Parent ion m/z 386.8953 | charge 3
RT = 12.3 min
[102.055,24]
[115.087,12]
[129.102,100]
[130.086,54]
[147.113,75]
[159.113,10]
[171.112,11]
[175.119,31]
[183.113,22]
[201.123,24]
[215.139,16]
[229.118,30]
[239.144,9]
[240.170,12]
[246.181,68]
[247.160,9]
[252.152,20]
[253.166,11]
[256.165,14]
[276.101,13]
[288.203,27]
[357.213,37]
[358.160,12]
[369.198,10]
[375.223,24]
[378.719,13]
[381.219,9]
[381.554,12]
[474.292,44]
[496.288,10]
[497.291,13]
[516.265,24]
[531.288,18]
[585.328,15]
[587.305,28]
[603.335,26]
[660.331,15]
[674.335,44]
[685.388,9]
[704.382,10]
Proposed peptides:
#1 KKPTTEVEVK | almost certain, 99%
Calculated mass: 1157.6656 Da
Share of listed intensity explained: 60%
Cleavages seen: 7 of 9
Protein match: Dehydrin ERD14 (ERD14, P42763)
Residues: 102-111
Precursor neutral mass: 1157.664 Da
Residues whose order the peaks leave open: P3-T4
Matched peaks: 102.055 = imm E, 129.102 = b2^2+, 130.086 = y1-NH3, 147.113 = y1, 201.123 = internal EV-CO, 229.118 = internal EV, 240.170 = b2-NH3, 246.181 = y2, 357.213 = y3-H2O, 358.160 = internal EVE, 375.223 = y3, 381.219 = parent-NH3^3+, 381.554 = parent-NH3^3+ 13C, 474.292 = y4, 585.328 = y5-H2O, 603.335 = y5, 685.388 = b6, 704.382 = y6

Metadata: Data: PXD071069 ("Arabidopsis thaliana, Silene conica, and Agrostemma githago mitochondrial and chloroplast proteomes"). The sample: organism: Arabidopsis thaliana; strain: Col-0; material: purified chloroplasts from rosette leaves; time: about 9 weeks after sowing; medium: potting mix, short day (10 h light); extract: PreOmics iST lysis, S-trap tryptic digest. The digestion used trypsin. Data were collected with HCD fragmentation on Q Exactive HF.